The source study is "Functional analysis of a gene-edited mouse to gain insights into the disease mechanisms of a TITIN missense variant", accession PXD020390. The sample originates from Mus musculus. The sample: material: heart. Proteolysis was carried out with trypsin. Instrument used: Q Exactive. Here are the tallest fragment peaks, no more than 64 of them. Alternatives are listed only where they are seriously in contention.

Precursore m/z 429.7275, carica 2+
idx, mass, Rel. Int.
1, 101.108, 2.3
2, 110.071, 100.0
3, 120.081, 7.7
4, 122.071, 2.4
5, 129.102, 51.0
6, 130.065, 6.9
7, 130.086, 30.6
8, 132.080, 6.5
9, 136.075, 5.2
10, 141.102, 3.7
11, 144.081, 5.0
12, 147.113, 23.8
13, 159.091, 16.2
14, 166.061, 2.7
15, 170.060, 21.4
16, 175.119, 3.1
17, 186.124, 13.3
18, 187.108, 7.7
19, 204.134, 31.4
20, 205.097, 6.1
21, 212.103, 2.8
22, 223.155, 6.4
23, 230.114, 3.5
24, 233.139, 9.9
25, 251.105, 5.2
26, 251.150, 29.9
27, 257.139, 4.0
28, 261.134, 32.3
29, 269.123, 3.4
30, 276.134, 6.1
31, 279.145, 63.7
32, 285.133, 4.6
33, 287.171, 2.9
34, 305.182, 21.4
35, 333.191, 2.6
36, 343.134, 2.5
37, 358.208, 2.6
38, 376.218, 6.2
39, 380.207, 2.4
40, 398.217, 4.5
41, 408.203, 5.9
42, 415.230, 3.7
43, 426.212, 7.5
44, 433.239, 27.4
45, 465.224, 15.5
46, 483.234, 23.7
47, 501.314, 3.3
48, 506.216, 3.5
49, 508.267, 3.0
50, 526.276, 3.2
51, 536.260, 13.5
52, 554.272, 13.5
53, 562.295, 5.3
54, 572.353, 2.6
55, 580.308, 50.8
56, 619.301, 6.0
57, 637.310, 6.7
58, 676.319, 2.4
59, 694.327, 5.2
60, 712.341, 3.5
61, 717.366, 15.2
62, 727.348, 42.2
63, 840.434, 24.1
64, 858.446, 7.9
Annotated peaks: y1 147.113 | y2 204.134 | y3 305.182 | y4 376.218 | y5 433.239 | y6 580.308 | y7 717.366 | b2 279.145 | b3 426.212 | b4 483.234 | b5 554.272 | b7 712.341 | y1-H2O 129.102 | y1-NH3 130.086 | y2-H2O 186.124 | y2-NH3 187.108 | y3-H2O 287.171 | y4-H2O 358.208 | y5-H2O 415.230 | y6-H2O 562.295 | b2-H2O 261.134 | b3-H2O 408.203 | b4-H2O 465.224 | b5-H2O 536.260 | b6-H2O 637.310 | b7-H2O 694.327 | a2 251.150 | a3 398.217 | a5 526.276 | precursor 858.446 | internal FG 205.097 | internal GAT-H2O 212.103 | internal GAT 230.114 | internal HF-CO 257.139 | internal FGA 276.134 | internal HF 285.133 | K immonium 101.108 | H immonium 110.071 | F immonium 120.081
Shortlist:
1. [Formyl]-IHFGATGK, 0.90
Molecular formula: C39H59N11O11
Theoretical neutral mass: 857.4396 Da
Matched intensity: 78%
Bonds covered: 7 of 7
Observed mass: 857.440 Da
Stretches of unproven order: none